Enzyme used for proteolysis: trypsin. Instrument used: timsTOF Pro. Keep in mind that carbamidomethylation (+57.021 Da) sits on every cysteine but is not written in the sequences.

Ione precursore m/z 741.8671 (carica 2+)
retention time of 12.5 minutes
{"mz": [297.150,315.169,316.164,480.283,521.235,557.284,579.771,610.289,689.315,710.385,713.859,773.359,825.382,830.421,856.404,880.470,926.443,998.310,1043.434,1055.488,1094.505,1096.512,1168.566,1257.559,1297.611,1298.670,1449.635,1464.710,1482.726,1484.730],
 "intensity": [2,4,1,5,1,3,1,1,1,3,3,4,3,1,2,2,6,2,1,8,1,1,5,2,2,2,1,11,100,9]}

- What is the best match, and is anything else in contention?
  GKEIETDTEGYLK
Assignment confidence: 99%

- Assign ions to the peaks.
  297.15 b3-18; 315.17 b3; 480.28 y4; 557.28 b5; 710.39 y6; 773.36 b7; 856.40 b8-18; 926.44 y8; 1043.43 b10-17; 1055.49 y9; 1168.57 y10; 1297.61 y11; 1482.73 p

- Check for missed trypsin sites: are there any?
  1, located after K2.